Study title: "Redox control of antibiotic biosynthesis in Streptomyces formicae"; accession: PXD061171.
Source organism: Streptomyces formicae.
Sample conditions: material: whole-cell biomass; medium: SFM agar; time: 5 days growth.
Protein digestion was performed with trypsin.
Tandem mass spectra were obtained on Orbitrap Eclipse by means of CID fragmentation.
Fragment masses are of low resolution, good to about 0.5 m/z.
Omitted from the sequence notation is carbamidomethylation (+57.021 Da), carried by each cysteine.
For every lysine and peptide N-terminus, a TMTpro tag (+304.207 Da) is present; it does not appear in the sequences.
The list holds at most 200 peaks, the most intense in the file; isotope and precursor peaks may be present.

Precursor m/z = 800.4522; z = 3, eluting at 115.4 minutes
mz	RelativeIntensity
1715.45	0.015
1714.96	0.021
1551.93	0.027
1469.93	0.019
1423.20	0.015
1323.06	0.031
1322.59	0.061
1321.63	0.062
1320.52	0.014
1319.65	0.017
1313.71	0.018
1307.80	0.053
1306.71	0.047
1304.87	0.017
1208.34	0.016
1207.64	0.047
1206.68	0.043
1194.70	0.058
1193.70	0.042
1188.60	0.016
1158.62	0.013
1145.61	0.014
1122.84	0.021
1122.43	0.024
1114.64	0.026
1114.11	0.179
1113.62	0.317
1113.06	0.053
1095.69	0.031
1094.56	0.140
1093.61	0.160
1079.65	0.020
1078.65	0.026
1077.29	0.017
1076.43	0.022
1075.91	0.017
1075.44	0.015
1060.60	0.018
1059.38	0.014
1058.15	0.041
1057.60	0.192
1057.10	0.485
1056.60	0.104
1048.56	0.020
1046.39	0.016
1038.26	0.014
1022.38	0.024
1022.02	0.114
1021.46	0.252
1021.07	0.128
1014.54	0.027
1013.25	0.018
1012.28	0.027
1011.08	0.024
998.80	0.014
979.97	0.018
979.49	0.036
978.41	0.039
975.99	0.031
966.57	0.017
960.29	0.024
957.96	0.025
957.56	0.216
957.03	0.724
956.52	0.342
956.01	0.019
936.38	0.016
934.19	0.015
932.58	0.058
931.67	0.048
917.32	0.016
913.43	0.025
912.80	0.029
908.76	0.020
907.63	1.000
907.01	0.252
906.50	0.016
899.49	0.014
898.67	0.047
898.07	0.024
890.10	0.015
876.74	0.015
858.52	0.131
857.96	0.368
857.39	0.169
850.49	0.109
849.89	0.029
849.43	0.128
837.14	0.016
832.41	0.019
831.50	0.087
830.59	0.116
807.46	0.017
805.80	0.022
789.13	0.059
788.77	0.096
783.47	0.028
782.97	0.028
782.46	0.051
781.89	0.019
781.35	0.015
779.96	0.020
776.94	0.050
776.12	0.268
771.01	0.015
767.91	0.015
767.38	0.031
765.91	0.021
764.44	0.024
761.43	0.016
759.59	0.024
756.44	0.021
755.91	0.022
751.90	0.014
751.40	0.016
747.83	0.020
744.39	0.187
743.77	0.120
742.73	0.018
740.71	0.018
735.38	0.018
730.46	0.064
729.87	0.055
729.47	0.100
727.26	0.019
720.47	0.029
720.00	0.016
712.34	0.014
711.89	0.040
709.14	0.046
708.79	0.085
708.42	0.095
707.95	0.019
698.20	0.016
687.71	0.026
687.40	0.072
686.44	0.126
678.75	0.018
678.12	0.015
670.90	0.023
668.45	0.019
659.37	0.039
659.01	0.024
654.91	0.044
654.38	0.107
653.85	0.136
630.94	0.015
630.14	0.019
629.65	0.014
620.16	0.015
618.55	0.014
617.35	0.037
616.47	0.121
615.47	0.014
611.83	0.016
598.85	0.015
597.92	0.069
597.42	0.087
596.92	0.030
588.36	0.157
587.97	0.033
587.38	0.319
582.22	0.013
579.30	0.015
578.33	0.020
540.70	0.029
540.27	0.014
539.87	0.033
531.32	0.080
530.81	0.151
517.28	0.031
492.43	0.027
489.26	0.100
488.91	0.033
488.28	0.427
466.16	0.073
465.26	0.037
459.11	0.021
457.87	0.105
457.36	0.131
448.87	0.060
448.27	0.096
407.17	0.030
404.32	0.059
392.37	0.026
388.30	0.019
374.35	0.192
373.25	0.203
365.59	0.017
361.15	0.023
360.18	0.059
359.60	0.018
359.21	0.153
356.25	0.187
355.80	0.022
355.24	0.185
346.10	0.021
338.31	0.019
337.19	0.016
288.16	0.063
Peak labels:
288.16	y2
359.21	y3
488.28	y4
587.38	y5
686.44	y6
849.43	y7
978.41	y8
1093.61	y9
1206.68	y10
1321.63	y11
404.32	b1
517.28	b2
616.47	b3
729.47	b4
830.59	b5
931.67	b6
1078.65	b7
1193.70	b8
597.42	b8++
1306.71	b9
653.85	b9++
776.12	b11++
857.96	b12++
907.01	b13++
957.03	b14++
1021.46	b15++
1056.60	b16++
1113.62	b17++
617.35	b3 M+1
687.40	y6 M+1
1079.65	b7 M+1
1094.56	y9 M+1
1322.59	y11 M+1
Potential peptides:
* VLVLTTFDLDEYVVEALR: high
Theoretical neutral mass: 2398.3320 Da | Error: +1.1 ppm | Intensity explained: 36% | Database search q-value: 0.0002 | Neutral mass: 2398.335 Da